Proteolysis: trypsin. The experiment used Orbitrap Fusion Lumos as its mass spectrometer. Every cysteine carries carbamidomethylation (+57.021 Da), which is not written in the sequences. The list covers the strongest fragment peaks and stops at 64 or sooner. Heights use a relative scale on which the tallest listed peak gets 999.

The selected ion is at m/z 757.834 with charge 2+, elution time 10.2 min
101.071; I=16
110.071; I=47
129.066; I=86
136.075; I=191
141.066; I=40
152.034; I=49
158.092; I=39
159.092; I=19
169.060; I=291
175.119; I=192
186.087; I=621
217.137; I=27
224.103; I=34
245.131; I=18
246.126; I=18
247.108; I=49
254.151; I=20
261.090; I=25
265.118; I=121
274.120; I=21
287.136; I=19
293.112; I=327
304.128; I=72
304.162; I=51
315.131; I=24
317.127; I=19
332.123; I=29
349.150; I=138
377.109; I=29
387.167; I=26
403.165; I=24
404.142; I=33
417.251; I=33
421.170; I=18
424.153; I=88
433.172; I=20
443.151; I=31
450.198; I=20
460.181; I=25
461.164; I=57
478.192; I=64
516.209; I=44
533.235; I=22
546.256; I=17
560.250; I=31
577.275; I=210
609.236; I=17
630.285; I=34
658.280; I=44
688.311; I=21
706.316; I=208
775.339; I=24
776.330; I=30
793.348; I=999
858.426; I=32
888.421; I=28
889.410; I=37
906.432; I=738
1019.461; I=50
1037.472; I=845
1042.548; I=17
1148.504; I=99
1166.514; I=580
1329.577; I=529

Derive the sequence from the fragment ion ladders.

Since the precursor at m/z 757.834 has charge 2+, its neutral mass is 1513.653 Da.

y-ion ladder, read starting at the C-terminus, from H2O plus a proton (19.018):
y1 175.119: +156.101 = R
y2 304.162: +129.043 = E
y4 577.275: +273.113 = tentatively C(+57.02) + L/I, or S + W, order unknown
y5 706.316: +129.041 = E
y6 793.348: +87.032 = S
y7 906.432: +113.084 = L/I
y8 1037.472: +131.040 = M
y9 1166.514: +129.042 = E
y10 1329.577: +163.063 = Y
From: last y ion; to: whole peptide (MH+); difference: 185.08 = tentatively A + N, or G + Q, order unknown

b ions in order from the N-terminus, measured from a proton (1.007):
b2 186.087: +185.080 = tentatively A + N, or G + Q, order unknown
b3 349.150: +163.063 = Y
b4 478.192: +129.042 = E
b5 609.236: +131.044 = M

Sequence with mass gaps: <185.080>YEMLSE<273.113>ER. L is written for L/I.

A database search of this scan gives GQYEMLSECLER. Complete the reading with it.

185.080: GQ, 185.080 by calculation
273.113: C[Carbamidomethyl]L, 273.115 by calculation
The whole peptide comes to 1513.654 Da, against 1513.653 measured.

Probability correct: 99%
Assigned peaks:
- Q immonium, 101.071
- Y immonium, 136.075
- a2, 158.092
- b2-NH3, 169.060
- y1, 175.119
- b2, 186.087
- internal-ML-CO, 217.137
- internal-ML, 245.131
- internal-CL-CO, 246.126
- internal-EM, 261.090
- internal-YE-CO, 265.118
- internal-CL, 274.120
- y2-NH3, 287.136
- internal-YE, 293.112
- y2, 304.162
- b3-NH3, 332.123
- b3, 349.150
- internal-SEC, 377.109
- internal-ECL, 403.165
- internal-QYE, 421.170
- internal-YEM, 424.153
- a4, 450.198
- b4-H2O, 460.181
- b4-NH3, 461.164
- b4, 478.192
- y4-NH3, 560.250
- y4, 577.275
- b5, 609.236
- y5-H2O, 688.311
- y5, 706.316
- y6-H2O, 775.339
- y6, 793.348
- y7-H2O, 888.421
- y7-NH3, 889.410
- y7, 906.432
- y8-H2O, 1019.461
- y8, 1037.472
- y9-H2O, 1148.504
- y9, 1166.514
- y10, 1329.577